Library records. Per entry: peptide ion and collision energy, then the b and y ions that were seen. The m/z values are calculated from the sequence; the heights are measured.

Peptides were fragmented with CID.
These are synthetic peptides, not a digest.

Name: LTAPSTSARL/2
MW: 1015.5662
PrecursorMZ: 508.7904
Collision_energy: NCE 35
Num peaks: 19
215.139 12 b2
286.176 4 b3
288.203 3 y2
359.240 4 y3
366.206 53 y7^2
383.229 2 b4
401.725 100 y8^2
443.243 12 b9^2
446.272 6 y4
452.248 6 y9^2
470.261 2 b5
547.320 4 y5
571.309 2 b6
634.352 6 y6
658.341 1 b7
729.378 1 b8
731.405 100 y7
802.442 42 y8
903.489 3 y9

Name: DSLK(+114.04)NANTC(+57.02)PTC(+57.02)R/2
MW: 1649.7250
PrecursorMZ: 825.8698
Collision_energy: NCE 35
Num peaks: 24
316.150 1 b3
335.150 5 y2
429.209 2 b7^2
436.197 3 y3
533.250 100 y4
558.288 15 b4
658.799 2 b11^2
668.298 30 y10^2
672.331 6 b5
693.281 48 y5
724.840 14 y11^2
743.368 13 b6
768.356 40 y12^2
794.328 31 y6
857.411 7 b7
908.371 41 y7
958.459 11 b8
979.408 30 y8
1093.451 65 y9
1118.490 30 b9
1215.542 1 b10
1316.590 2 b11
1335.589 3 y10
1476.621 3 b12

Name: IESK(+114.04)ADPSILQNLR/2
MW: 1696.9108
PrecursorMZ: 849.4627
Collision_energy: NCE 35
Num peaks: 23
288.203 1 y2
330.166 3 b3
402.246 6 y3
530.305 12 y4
572.304 6 b4
643.389 38 y5
648.843 4 b11^2
684.883 7 y11^2
728.399 33 y12^2
756.473 5 y6
758.368 49 b6
762.407 2 b13^2
792.921 16 y13^2
843.505 1 y7
940.557 100 y8
942.453 4 b8
1055.584 39 y9
1126.621 28 y10
1168.621 7 b10
1296.679 4 b11
1410.722 2 b12
1455.791 1 y12
1523.806 4 b13